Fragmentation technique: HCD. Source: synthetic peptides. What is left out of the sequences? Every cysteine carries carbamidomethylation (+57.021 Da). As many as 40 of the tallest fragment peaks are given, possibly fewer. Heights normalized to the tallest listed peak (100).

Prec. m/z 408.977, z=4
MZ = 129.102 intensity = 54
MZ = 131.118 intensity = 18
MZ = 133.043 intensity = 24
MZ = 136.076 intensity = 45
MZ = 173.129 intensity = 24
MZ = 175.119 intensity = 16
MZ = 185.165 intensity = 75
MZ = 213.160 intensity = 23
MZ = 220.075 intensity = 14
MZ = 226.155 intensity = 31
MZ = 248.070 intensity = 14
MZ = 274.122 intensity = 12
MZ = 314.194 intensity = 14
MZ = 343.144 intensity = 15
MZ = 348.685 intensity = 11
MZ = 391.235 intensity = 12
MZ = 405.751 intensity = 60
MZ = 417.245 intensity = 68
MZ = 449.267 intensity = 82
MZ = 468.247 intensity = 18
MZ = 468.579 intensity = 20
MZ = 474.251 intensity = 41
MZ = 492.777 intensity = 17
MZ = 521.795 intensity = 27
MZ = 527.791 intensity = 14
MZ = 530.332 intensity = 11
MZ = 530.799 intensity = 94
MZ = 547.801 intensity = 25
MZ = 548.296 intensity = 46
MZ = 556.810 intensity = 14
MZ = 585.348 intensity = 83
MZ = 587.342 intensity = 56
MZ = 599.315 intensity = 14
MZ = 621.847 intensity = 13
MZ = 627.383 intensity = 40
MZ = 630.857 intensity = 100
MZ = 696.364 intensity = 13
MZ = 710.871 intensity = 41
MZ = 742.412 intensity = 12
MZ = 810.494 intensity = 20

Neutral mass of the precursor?
1631.879 Da, i.e. (m/z − 1.00728) × 4.

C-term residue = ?
The residue is lysine (K).

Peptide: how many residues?
Peptide length = 14 residues.

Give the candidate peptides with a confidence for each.
VLCSLYSPKPNRAK 0.99

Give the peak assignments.
y(11)²⁺ 630.86 | y(9)²⁺ 530.80 | y(5) 585.35 | y(8)²⁺ 449.27 | a(2) 185.17 | y(7)²⁺ 405.75 | y(10)²⁺ 587.34 | y(1)-H2O 129.10 | immonium Y 136.08 | y(12)²⁺ 710.87 | y(12)³⁺ 474.25 | int PK 226.16 | y(9)-H2O²⁺ 521.80 | immonium C(cam) 133.04 | b(2) 213.16 | y(7) 810.49 | int CS-CO 220.08 | int CS 248.07 | y(11)-H2O²⁺ 621.85 | int LC 274.12

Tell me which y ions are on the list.
y5, y7, y8, y9, y10, y11 and y12.

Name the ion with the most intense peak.
The peak at m/z 630.857 comes from y(11)²⁺, that is, the last 11 residues (SLYSPKPNRAK), charge 2+.

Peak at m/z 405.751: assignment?
At m/z 405.751: y(7)²⁺, corresponding to the last 7 residues (PKPNRAK), charge 2+.

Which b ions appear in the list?
b2.